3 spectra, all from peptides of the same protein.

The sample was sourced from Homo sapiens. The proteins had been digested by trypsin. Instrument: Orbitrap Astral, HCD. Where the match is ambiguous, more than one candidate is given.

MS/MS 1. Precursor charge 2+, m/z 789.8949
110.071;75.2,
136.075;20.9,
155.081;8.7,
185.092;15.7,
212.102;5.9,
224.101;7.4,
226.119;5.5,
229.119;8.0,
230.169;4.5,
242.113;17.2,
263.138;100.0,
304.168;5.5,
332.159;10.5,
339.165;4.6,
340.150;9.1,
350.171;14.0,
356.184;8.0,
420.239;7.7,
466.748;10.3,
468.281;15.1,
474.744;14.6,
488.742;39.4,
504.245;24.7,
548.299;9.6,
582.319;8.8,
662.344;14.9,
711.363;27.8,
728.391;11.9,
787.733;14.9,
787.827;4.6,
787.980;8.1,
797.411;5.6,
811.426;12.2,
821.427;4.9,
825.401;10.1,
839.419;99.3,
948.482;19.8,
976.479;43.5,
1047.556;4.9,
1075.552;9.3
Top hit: (+304.21)-YNEQHVPGSPF (prob. 99%)
Fragment matches:
110.071;75.2 <H immonium>,
136.075;20.9 <Y immonium>,
155.081;8.7 <internal PG>,
185.092;15.7 <internal SP>,
212.102;5.9 <?>,
224.101;7.4 <internal PGS-H2O>,
226.119;5.5 <?>,
229.119;8.0 <?>,
230.169;4.5 <?>,
242.113;17.2 <internal PGS>,
263.138;100.0 <y2>,
304.168;5.5 <?>,
332.159;10.5 <y3-H2O>,
339.165;4.6 <internal PGSP>,
340.150;9.1 <?>,
350.171;14.0 <y3>,
356.184;8.0 <?>,
420.239;7.7 <?>,
466.748;10.3 <?>,
468.281;15.1 <b1>,
474.744;14.6 <?>,
488.742;39.4 <b5++>,
504.245;24.7 <y5>,
548.299;9.6 <?>,
582.319;8.8 <b2>,
662.344;14.9 <?>,
711.363;27.8 <b3>,
728.391;11.9 <?>,
787.733;14.9 <?>,
787.827;4.6 <?>,
787.980;8.1 <?>,
797.411;5.6 <?>,
811.426;12.2 <a4>,
821.427;4.9 <?>,
825.401;10.1 <?>,
839.419;99.3 <b4>,
948.482;19.8 <a5>,
976.479;43.5 <b5>,
1047.556;4.9 <a6>,
1075.552;9.3 <b6>

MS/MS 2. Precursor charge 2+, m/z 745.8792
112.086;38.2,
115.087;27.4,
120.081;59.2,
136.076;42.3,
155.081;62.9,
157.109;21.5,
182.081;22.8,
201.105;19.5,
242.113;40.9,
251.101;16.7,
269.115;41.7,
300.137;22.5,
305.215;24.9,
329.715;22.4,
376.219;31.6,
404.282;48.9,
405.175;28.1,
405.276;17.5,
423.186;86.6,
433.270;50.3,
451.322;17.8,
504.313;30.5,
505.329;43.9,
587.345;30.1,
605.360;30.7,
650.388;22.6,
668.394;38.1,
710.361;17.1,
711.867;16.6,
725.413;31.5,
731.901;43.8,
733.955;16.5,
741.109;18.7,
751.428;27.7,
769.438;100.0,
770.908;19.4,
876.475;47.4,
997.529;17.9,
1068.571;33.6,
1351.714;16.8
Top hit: (+304.21)-VTYTPMAPGSY (prob. 99%)
Fragment matches:
112.086;38.2 <?>,
115.087;27.4 <?>,
120.081;59.2 <?>,
136.076;42.3 <Y immonium>,
155.081;62.9 <internal PG>,
157.109;21.5 <?>,
182.081;22.8 <y1>,
201.105;19.5 <?>,
242.113;40.9 <internal PGS>,
251.101;16.7 <y2-H2O>,
269.115;41.7 <y2>,
300.137;22.5 <internal PMA>,
305.215;24.9 <tag ion>,
329.715;22.4 <?>,
376.219;31.6 <?>,
404.282;48.9 <b1>,
405.175;28.1 <y4-H2O>,
405.276;17.5 <?>,
423.186;86.6 <y4>,
433.270;50.3 <?>,
451.322;17.8 <?>,
504.313;30.5 <?>,
505.329;43.9 <b2>,
587.345;30.1 <?>,
605.360;30.7 <?>,
650.388;22.6 <b3-H2O>,
668.394;38.1 <b3>,
710.361;17.1 <?>,
711.867;16.6 <?>,
725.413;31.5 <?>,
731.901;43.8 <?>,
733.955;16.5 <?>,
741.109;18.7 <?>,
751.428;27.7 <b4-H2O>,
769.438;100.0 <b4>,
770.908;19.4 <?>,
876.475;47.4 <?>,
997.529;17.9 <b6>,
1068.571;33.6 <b7>,
1351.714;16.8 <?>

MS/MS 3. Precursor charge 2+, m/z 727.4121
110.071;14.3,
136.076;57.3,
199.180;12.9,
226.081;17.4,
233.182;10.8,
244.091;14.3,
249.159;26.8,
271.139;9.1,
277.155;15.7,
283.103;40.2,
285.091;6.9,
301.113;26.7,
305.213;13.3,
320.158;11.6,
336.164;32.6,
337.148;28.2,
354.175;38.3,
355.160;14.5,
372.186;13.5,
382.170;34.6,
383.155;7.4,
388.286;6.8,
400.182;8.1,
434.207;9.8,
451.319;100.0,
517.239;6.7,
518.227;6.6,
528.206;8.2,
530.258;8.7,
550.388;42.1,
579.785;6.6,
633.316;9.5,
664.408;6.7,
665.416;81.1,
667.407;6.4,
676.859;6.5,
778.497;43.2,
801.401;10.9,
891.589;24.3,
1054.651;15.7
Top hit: ENGVYLIDVK(+304.21) (prob. 99%)
Fragment matches:
110.071;14.3 <?>,
136.076;57.3 <Y immonium>,
199.180;12.9 <?>,
226.081;17.4 <b2-H2O>,
233.182;10.8 <?>,
244.091;14.3 <b2>,
249.159;26.8 <internal YL-CO>,
271.139;9.1 <internal NGV>,
277.155;15.7 <internal YL>,
283.103;40.2 <b3-H2O>,
285.091;6.9 <?>,
301.113;26.7 <b3>,
305.213;13.3 <tag ion>,
320.158;11.6 <internal GVY>,
336.164;32.6 <?>,
337.148;28.2 <?>,
354.175;38.3 <?>,
355.160;14.5 <?>,
372.186;13.5 <a4>,
382.170;34.6 <b4-H2O>,
383.155;7.4 <b4-NH3>,
388.286;6.8 <?>,
400.182;8.1 <b4>,
434.207;9.8 <?>,
451.319;100.0 <y1>,
517.239;6.7 <?>,
518.227;6.6 <?>,
528.206;8.2 <?>,
530.258;8.7 <?>,
550.388;42.1 <y2>,
579.785;6.6 <?>,
633.316;9.5 <?>,
664.408;6.7 <?>,
665.416;81.1 <y3>,
667.407;6.4 <?>,
676.859;6.5 <?>,
778.497;43.2 <y4>,
801.401;10.9 <?>,
891.589;24.3 <y5>,
1054.651;15.7 <y6>

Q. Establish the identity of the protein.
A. Filamin-A (FLNA, P21333).